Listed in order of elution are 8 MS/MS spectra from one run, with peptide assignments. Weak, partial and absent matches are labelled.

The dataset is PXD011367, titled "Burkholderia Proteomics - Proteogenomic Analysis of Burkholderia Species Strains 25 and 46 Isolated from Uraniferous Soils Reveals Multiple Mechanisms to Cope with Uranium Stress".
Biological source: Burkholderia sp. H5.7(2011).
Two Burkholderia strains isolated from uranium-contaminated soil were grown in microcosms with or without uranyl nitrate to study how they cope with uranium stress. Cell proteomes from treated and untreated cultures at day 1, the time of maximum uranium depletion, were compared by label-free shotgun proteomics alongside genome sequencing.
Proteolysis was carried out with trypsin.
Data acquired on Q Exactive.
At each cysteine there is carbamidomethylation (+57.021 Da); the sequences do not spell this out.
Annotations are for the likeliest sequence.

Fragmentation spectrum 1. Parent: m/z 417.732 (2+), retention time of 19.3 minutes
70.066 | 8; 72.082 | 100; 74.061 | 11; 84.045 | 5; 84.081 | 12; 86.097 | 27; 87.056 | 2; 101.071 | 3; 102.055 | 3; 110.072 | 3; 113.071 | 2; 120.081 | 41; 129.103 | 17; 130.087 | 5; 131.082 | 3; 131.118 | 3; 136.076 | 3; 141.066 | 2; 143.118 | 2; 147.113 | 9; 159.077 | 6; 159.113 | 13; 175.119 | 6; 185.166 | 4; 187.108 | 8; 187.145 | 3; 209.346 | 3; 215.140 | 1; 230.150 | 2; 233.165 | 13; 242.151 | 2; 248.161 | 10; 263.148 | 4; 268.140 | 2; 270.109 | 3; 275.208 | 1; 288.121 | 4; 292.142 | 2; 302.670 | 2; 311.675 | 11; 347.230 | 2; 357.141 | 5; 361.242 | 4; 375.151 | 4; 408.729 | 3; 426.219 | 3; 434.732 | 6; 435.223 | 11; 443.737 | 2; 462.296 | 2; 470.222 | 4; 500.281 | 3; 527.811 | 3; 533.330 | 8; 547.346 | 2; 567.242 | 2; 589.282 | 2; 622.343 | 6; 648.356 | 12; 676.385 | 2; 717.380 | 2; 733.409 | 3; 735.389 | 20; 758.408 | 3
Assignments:
immonium V	72.08
immonium T	74.06
immonium K-NH3	84.08
immonium L/I	86.10
y1-H2O	129.10
y1-NH3	130.09
y1	147.11
a2	159.11
b2	187.11
int(TI-CO)	187.15
int(TI)	215.14
y2-H2O	230.15
y2	248.16
int(DAT-H2O)	270.11
int(DAT)	288.12
y3	361.24
int(SDAT)	375.15
prec-H2O(2+)	408.73
y4	462.30
y5	533.33
y6	648.36
y7-H2O	717.38
y7	735.39
Peptide call: VSDATITK
Assignment confidence: 0.99
Other contenders: nothing close
Molecular formula: C35H63N9O14 | Matched intensity: 59% | Protein: S-adenosylmethionine synthase (metK, A0AB73FU94) | Location: 324-331

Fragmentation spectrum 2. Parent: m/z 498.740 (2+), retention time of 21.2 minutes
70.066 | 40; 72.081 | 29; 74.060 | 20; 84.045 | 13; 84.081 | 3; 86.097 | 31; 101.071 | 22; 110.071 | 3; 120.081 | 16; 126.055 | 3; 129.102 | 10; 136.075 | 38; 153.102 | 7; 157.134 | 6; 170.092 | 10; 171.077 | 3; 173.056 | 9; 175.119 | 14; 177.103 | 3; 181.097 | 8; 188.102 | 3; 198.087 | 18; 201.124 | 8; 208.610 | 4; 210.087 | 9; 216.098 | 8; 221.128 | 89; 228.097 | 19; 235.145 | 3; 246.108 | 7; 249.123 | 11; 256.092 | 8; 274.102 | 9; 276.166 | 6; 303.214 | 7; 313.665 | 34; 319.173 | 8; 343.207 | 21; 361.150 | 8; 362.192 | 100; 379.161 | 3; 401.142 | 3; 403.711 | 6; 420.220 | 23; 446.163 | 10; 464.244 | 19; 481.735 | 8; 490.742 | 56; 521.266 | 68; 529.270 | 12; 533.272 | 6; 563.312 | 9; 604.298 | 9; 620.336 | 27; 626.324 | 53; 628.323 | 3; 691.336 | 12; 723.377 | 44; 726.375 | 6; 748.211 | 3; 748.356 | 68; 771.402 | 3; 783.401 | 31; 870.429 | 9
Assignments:
immonium P	70.07
immonium T	74.06
b2	173.06
y1	175.12
a3	246.11
b3-H2O	256.09
b3	274.10
y6(2+)	313.67
y3	343.21
y7(2+)	362.19
y8-H2O(2+)	403.71
y5	529.27
y6	626.32
y7	723.38
Peptide call: DGTPPADAPR
Assignment confidence: 0.90
Other contenders: nothing close
Molecular formula: C41H65N13O16 | Matched intensity: 33%

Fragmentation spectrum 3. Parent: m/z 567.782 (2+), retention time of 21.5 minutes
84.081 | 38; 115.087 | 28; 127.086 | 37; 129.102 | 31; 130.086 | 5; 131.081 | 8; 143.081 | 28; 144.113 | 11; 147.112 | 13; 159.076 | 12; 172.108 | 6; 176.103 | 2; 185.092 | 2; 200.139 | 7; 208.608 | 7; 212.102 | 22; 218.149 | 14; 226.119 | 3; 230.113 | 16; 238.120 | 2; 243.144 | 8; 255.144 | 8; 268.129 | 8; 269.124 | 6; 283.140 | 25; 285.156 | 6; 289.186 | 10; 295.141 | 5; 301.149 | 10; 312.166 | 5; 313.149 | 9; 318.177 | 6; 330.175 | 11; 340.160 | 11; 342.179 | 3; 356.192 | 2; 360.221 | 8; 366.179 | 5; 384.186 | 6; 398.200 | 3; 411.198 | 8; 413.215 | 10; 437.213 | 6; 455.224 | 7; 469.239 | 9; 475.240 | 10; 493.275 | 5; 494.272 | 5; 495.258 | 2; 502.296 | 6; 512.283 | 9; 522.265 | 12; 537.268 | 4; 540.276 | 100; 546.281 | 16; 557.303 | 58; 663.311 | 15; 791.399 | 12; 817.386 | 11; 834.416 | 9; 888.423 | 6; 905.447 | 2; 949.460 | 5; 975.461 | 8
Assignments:
immonium K-NH3	84.08
a2	115.09
y1-H2O	129.10
y1-NH3	130.09
b2	143.08
y1	147.11
b3-H2O	212.10
b3	230.11
b4-H2O	283.14
b4	301.15
y7-NH3	817.39
y7	834.42
y8-NH3	888.42
y8	905.45
y9-NH3	975.46
Peptide call: AASADGIDRMK
Assignment confidence: 0.60
Other contenders: nothing close

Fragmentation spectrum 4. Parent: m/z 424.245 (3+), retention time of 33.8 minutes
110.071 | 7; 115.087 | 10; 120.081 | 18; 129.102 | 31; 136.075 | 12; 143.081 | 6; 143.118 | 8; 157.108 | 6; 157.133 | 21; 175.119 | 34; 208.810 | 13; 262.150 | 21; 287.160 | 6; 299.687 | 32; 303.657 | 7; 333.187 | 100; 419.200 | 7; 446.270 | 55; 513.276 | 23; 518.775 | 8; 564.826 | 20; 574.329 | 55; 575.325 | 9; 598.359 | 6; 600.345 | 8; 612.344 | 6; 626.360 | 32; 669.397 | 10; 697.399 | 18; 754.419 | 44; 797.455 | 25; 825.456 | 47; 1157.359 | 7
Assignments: none made
Peptide call: not identified

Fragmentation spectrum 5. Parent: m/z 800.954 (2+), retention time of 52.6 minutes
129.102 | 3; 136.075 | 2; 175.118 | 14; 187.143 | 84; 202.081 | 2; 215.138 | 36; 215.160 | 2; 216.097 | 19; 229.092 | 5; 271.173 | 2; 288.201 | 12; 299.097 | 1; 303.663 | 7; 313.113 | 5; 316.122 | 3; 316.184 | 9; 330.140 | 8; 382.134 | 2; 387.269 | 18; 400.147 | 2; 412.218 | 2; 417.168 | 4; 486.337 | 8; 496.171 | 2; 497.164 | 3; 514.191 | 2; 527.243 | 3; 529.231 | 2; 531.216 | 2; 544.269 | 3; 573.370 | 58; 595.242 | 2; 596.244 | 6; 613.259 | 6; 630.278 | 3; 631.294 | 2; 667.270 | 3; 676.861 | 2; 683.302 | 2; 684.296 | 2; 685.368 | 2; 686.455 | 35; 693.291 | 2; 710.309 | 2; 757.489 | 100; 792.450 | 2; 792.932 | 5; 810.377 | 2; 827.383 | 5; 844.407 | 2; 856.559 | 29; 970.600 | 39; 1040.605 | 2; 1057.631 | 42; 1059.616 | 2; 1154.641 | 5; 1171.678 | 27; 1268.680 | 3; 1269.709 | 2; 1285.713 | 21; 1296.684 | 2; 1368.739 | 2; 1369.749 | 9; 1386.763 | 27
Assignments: none made
Peptide call: unknown

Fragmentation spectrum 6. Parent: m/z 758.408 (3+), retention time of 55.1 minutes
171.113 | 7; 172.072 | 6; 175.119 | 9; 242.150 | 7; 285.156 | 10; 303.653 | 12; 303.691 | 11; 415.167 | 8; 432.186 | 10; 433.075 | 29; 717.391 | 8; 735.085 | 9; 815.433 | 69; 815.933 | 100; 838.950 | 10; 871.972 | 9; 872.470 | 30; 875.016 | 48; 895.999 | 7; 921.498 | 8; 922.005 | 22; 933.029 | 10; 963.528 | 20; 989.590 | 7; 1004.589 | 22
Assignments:
b2	172.07
y1	175.12
b3	285.16
b4-NH3	415.17
b4	432.19
y6	717.39
y14(2+)	815.43
y14(2+)+i	815.93
y15(2+)	871.97
y16(2+)	921.50
Peptide call: NGLM(+15.99)VIPLFETIPDLRDASR
Assignment confidence: 0.90
Other contenders: nothing close
Molecular formula: C100H165N27O31S | Matched intensity: 48% | Protein: Phosphoenolpyruvate carboxylase (ppc, A0A1R1JF68) | Location: 613-632

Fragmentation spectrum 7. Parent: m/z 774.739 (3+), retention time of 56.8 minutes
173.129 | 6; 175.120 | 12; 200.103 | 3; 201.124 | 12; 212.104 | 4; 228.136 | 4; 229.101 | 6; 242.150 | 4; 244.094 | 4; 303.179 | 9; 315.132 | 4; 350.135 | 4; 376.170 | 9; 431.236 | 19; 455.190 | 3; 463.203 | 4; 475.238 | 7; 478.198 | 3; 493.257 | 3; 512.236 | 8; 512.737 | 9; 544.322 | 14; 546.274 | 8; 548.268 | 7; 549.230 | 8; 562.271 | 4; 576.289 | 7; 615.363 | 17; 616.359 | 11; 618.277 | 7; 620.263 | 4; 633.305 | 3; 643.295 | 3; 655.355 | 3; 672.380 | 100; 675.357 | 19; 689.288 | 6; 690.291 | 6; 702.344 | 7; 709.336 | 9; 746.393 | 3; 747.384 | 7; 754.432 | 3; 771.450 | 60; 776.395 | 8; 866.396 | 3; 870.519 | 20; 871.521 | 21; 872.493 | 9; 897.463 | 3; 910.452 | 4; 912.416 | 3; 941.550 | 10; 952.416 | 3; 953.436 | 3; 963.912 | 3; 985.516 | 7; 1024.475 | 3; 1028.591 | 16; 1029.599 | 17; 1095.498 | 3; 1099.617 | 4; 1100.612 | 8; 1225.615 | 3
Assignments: none made
Peptide call: no confident match

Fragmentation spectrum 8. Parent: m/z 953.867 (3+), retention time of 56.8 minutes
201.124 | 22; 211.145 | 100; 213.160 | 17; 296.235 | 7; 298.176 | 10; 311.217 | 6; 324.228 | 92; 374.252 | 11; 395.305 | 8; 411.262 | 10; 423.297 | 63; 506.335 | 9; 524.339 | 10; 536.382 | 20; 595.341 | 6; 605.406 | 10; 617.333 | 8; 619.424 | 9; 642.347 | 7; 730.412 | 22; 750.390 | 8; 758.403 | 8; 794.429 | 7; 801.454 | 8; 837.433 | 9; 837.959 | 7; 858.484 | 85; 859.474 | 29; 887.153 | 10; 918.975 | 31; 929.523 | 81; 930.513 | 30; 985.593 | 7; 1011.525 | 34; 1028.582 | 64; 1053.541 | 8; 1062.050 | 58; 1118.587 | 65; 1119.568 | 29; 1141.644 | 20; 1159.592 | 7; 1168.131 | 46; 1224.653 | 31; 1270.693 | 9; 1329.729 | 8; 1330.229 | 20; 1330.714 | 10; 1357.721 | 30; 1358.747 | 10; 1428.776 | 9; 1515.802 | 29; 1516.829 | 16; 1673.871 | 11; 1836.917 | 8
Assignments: none made
Peptide call: no confident match